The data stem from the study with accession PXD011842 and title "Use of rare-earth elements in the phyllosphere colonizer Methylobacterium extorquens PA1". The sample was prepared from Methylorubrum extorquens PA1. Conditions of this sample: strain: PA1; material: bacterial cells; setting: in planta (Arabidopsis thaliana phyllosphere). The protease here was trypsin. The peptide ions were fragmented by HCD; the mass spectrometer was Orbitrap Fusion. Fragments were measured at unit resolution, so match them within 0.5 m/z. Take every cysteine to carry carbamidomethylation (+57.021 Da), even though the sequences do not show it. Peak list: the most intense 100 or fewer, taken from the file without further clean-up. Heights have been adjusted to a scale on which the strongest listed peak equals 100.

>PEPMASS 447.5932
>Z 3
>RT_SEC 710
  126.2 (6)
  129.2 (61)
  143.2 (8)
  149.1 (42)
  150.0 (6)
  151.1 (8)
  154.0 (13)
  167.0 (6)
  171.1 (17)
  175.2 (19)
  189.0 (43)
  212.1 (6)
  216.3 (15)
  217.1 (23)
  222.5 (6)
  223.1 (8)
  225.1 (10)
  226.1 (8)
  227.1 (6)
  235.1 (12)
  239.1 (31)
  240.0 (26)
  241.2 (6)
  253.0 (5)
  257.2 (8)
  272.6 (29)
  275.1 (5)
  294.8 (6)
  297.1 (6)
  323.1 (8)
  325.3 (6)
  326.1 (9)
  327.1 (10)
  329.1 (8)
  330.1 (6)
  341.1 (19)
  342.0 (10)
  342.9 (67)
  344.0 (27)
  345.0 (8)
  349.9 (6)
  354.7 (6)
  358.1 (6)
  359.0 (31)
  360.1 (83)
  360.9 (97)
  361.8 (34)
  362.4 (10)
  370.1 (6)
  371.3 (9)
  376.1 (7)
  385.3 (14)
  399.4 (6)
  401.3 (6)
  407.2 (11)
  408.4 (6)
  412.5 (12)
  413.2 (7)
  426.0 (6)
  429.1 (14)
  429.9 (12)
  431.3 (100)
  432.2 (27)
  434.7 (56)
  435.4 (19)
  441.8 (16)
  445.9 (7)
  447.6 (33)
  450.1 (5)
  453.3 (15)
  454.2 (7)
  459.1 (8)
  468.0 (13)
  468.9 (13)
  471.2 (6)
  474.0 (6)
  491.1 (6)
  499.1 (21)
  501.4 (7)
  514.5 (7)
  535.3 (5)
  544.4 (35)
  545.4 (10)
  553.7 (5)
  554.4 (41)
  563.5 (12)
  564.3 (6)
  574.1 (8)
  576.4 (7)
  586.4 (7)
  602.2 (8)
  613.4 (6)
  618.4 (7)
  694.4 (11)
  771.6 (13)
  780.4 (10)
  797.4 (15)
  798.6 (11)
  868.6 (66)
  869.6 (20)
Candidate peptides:
* SEQKPGGLLAGKR	0.99
PTMs: none | Theoretical neutral mass: 1339.7572 Da | Mass error: +0.4 ppm | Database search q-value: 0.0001 | Protein: Enoyl-[acyl-carrier-protein] reductase [NADH] (Mchl_4661, B7KQ42) | Location: 2-14 | Organism: Methylorubrum extorquens | Precursor neutral mass: 1339.758 Da | Order not fixed by the main ion series: S1-E2, G11-K12
What each peak is: 175.2 = y1+, 189.0 = a2+, 216.3 = y4++, 217.1 = b2+, 239.1 = y7+++, 342.9 = b7++, 360.1 = y3+, 399.4 = b8++, 431.3 = y4+, 432.2 = y4+ M+1, 434.7 = y9++, 441.8 = precursor-H2O+++, 499.1 = y10++, 544.4 = y5+, 545.4 = y5+ M+1, 771.6 = y8+, 797.4 = b8+, 868.6 = y9+, 869.6 = y9+ M+1